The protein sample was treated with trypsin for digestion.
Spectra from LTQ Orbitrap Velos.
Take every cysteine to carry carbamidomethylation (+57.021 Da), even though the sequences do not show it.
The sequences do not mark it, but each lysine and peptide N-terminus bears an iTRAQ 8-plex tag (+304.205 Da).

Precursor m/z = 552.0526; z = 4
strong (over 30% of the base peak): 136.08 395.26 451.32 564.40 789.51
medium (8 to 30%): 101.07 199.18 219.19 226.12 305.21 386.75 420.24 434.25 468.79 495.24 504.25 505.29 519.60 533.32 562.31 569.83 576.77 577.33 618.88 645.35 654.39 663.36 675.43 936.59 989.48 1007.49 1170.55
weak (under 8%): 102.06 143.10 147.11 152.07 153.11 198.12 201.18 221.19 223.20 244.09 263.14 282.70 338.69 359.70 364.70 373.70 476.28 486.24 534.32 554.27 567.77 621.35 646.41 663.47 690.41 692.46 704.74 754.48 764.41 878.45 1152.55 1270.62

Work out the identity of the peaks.
451.32  y(1)
564.40  y(2)
282.70  y(2)(2+)
692.46  y(3)
789.51  y(4)
395.26  y(4)(2+)
936.59  y(5)
468.79  y(5)(2+)
434.25  b(1)
505.29  b(2)
562.31  b(3)
663.36  b(4)
764.41  b(5)
878.45  b(6)
1007.49  b(7)
1170.55  b(8)
675.43  y(3)-NH3
386.75  y(4)-NH3(2+)
645.35  b(4)-H2O
989.48  b(7)-H2O
1152.55  b(8)-H2O
534.32  a(3)
198.12  internal-PQ-CO
226.12  internal-PQ
244.09  internal-NE
263.14  internal-YV
101.07  immonium Q
102.06  immonium E
136.08  immonium Y
305.21  cleaved tag

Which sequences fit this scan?
EAGTTNEYVFPQIK
Confidence in the match: 0.99
Lower-ranked matches: none found

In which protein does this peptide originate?
Triosephosphate isomerase/glyceraldehyde-3-phosphate dehydrogenase (TPI-GapC3, Q9LE93), residues 159 to 172.

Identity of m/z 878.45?
Ion b(6) is the peak at m/z 878.45: the first 6 residues (EAGTTN), charge 1+.

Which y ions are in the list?
y1, y2, y3, y4 and y5.

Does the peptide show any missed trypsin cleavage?
Missed sites: 0.